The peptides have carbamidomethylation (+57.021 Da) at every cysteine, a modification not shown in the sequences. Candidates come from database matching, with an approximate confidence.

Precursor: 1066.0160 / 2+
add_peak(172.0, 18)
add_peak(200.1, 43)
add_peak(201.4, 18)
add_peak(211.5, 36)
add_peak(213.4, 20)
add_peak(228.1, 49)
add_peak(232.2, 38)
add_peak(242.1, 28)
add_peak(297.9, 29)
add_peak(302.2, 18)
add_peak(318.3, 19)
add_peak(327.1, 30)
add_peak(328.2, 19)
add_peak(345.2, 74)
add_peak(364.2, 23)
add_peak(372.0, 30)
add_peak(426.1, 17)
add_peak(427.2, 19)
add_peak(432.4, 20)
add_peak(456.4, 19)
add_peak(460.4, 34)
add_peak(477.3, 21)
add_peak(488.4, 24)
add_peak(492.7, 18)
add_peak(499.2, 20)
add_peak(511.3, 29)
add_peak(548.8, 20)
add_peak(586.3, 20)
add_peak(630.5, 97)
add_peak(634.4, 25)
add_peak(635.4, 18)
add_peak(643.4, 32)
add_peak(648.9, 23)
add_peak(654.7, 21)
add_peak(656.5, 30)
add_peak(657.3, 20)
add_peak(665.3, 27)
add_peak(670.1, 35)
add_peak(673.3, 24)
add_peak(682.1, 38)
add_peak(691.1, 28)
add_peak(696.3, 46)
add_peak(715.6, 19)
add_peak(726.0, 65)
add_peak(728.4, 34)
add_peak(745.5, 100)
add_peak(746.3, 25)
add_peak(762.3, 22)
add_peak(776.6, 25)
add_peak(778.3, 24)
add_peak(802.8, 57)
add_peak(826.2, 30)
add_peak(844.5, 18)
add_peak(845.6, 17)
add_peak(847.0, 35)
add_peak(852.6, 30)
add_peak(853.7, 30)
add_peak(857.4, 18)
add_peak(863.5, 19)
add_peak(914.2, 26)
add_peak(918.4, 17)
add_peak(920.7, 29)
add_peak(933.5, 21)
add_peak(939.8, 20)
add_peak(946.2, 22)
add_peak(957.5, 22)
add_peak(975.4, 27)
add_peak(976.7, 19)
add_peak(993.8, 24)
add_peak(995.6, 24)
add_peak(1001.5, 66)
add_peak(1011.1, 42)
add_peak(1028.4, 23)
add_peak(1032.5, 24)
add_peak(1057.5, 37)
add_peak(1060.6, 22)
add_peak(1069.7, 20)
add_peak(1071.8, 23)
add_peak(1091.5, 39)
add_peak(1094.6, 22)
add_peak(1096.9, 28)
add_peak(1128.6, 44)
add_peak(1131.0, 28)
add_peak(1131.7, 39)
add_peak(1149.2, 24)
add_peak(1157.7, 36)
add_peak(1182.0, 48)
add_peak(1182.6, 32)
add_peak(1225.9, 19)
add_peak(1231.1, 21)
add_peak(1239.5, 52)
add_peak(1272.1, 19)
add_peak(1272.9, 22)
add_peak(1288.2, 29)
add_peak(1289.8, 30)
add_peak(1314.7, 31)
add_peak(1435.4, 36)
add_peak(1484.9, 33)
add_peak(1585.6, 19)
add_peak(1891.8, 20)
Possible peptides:
1) LQMGGSDQWGNIVN[Deamidated]GIDLGR [near certain, 99%]
Precursor mass error: +0.5 ppm
Bond coverage: 10 of 19
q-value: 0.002
Protein match: Tyrosine--tRNA ligase (tyrS, A0AAX3W9T0)
Position in protein: 199-218
Protein's organism: Methylorubrum extorquens
Precursor neutral mass: 2130.017 Da
Identified fragments:
232.2,y2
242.1,b2
327.1,y3-H2O
345.2,y3 or a3
460.4,y4
630.5,y6
745.5,y7
844.5,y8
957.5,y9
975.4,a9
1057.5,p-H2O(2+)
1060.6,b10
1071.8,y10
1128.6,y11
1314.7,y12

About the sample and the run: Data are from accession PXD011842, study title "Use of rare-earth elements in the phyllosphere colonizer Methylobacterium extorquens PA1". The material is from Methylorubrum extorquens PA1. Recorded for this sample: strain: PA1; material: bacterial cells. Digestion protease: trypsin. Mass spectrometer: Orbitrap Fusion. Fragmentation method: HCD. The fragment scans are low resolution (about ±0.5 m/z).